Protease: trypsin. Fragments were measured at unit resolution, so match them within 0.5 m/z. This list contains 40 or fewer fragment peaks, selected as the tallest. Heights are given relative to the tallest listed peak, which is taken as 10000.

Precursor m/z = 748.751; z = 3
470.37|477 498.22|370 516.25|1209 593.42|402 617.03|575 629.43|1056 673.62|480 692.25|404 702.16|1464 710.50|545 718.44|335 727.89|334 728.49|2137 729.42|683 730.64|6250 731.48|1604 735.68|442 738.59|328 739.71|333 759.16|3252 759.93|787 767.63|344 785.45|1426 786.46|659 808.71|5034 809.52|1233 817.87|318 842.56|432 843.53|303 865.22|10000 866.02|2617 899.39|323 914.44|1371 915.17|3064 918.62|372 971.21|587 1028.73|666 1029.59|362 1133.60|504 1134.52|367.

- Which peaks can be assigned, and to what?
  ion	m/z
y8	918.62
y11 +GSA	1133.60
y12(2+) +V	617.03
y13(2+) +L	673.62
y14(2+) +G	702.16
y15(2+) +G	730.64
y16(2+) +G	759.16
y17(2+) +V	808.71
y18(2+) +I	865.22
y19(2+) +V	914.44
y20(2+) +L	971.21
y21(2+) +D	1028.73
b5	516.25
b6 +I	629.43
b7 +V	728.49
b8 +G	785.45
b9 +G	842.56
b10 +G	899.39
b7-H2O	710.50
b7+i	729.42
b8+i	786.46
b9+i	843.53
y11+i	1134.52

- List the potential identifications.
  STDLVIVGGGLVGSAVAFFVAHK, 99%

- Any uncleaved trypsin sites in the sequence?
  There are none.

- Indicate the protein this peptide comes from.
  FAD-dependent oxidoreductase domain-containing protein 1 (A0A8W8LD85), residues 45 to 67; it is shared, with other genes numbering 2.

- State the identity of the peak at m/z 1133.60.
  The peak at m/z 1133.60 is the ion y11, which here means the last 11 residues (GSAVAFFVAHK), charge 1+.

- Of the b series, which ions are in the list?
  b5, b6, b7, b8, b9 and b10.